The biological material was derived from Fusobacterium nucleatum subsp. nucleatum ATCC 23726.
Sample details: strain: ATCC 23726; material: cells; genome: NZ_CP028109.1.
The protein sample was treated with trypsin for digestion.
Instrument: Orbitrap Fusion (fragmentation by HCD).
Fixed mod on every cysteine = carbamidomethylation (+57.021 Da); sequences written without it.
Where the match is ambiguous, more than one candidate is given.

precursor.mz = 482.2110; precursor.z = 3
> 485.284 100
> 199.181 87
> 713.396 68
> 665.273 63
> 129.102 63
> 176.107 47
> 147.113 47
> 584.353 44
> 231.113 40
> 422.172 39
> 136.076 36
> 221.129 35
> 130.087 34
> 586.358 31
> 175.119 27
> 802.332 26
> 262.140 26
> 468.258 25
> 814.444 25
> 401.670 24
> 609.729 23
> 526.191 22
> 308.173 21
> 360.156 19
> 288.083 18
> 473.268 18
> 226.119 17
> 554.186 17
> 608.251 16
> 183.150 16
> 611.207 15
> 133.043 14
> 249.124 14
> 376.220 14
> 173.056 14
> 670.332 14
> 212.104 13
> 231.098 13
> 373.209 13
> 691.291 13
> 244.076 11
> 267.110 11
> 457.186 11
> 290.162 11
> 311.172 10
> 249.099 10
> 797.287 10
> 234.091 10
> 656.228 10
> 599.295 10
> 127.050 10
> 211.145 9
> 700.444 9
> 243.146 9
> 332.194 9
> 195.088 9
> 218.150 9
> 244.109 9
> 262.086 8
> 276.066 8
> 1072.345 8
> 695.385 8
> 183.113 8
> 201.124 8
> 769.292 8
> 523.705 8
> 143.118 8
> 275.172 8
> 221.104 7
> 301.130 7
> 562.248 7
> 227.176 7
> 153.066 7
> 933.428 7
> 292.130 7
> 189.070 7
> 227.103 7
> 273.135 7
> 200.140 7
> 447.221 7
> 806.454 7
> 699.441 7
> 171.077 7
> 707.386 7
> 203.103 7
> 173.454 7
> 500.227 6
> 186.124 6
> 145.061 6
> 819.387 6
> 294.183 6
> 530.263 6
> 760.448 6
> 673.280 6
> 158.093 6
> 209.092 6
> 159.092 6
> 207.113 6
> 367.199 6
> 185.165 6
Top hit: LIGDDEHGWCDK (firm)
PTMs: only the fixed ones | Formula: C61H89N17O22S | Explained intensity: 31% | Backbone bonds with an ion: 8 of 11 | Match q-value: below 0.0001 | Protein match: Phosphoenolpyruvate carboxykinase (ATP) (pckA, Q8REI2) | Taxon: Fusobacterium nucleatum | Neutral mass: 1443.611 Da
Interpreted peaks: y1 +K (147.11) | y2 +D (262.14) | y3 +C (422.17) | y4 +W (608.25) | y5 +G (665.27) | y6 +H (802.33) | y6++ (401.67) | y8++ +DE (523.71) | y10++ +GD (609.73) | b2 +LI (227.18) | y1-H2O (129.10) | y1-NH3 (130.09) | y7-H2O++ (457.19) | a2 (199.18) | int(GDD) (288.08) | C(cam) immonium (133.04) | W immonium (159.09)
Likely interfering peptide: LGLHYQAPLNKEDDNAK (4+), giving y2 (218.15) | y3 (332.19) | y4 (447.22) | y5 (562.25) | y6 (691.29) | y7 (819.39) | y8 (933.43)